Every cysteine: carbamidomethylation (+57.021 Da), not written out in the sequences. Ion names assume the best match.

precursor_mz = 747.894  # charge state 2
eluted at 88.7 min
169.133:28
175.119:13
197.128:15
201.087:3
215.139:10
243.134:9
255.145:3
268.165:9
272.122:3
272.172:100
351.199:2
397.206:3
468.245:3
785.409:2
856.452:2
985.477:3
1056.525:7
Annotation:
- y2, 272.172
- internal PV-CO, 169.133
- internal PV, 197.128
- y1, 175.119
- a2, 215.139
- internal PVA, 268.165
- b2, 243.134
- y10, 1056.525
- internal PVAEA, 468.245
- internal EPVA, 397.206
- internal AEA, 272.122
- internal AE, 201.087
- y2-NH3, 255.145
- y7, 785.409
- y8, 856.452
Candidate: IEPVAEALGDLDPR
Probability correct: 99%
Modified residues: none
Calculated mass: 1493.7726 Da
Bonds covered: 6 of 13
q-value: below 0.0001
Residues the ladder does not order: I1-E2, P3-V4, A5-E6, L8-D12

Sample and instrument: The sample comes from Microbacterium sp. LEw-1055. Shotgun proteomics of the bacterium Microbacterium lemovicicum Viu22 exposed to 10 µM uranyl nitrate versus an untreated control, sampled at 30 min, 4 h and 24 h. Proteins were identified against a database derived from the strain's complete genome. Experimental condition: strain: Viu22. Digested with trypsin. The instrument in this experiment was Q Exactive HF.